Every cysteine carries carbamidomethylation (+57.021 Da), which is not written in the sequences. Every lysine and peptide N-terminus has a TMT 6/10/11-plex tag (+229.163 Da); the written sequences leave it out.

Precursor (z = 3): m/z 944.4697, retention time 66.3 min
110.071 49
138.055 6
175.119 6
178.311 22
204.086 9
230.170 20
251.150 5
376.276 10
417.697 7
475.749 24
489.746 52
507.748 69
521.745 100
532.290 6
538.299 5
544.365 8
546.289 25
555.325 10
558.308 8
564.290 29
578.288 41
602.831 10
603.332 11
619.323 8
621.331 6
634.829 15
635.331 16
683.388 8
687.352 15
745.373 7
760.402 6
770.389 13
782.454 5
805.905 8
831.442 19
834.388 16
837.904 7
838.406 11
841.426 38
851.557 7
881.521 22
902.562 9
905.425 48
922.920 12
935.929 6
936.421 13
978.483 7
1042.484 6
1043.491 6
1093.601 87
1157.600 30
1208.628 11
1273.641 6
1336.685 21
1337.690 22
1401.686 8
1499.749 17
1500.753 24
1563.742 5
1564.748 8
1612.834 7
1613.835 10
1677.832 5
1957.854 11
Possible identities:
- AQEEM(ox)AHLLYGADPDVVQPM(ox)TVR (prob. 0.90)
Calculated monoisotopic mass: 2830.3833 Da | Explained intensity: 63% | Cleavages seen: 10 of 22 | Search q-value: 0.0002 | Stretches of unproven order: A1-E3, Y10-D13, P14-Q18, P19-V22
Peak assignments:
- 521.745: b7++
- 1093.601: y10-CH4SO
- 110.071: immonium H
- 905.425: b6
- 578.288: b8++
- 841.426: b6-CH4SO
- 1157.600: y10
- 1500.753: y14-CH4SO isotope
- 881.521: y8-CH4SO
- 1337.690: y13-CH4SO isotope
- 1336.685: y13-CH4SO
- 230.170: cleaved tag
- 1499.749: y14-CH4SO
- 635.331: b9++ isotope
- 834.388: b5
- 634.829: b9++
- 687.352: b4
- 770.389: b5-CH4SO
- 1208.628: y11-CH4SO
- 838.406: b13++ isotope
- 555.325: y5-CH4SO
- 1613.835: y15-CH4SO isotope
- 683.388: y6-CH4SO
- 1564.748: y14 isotope
- 558.308: b3
- 619.323: y5
- 1612.834: y15-CH4SO
- 978.483: b7-CH4SO
- 837.904: b13++
- 175.119: y1
- 1043.491: b7 isotope
- 1042.484: b7
- 782.454: y7-CH4SO
- 1563.742: y14

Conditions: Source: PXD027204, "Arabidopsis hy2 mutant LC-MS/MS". Sample: Arabidopsis thaliana. Sample conditions: strain: Col-4; material: seedlings; genotype: wild type; medium: half-strength Murashige and Skoog, 1% sucrose, agar; fraction: 5. Enzyme used for proteolysis: trypsin. Acquired on Orbitrap Fusion Lumos with HCD.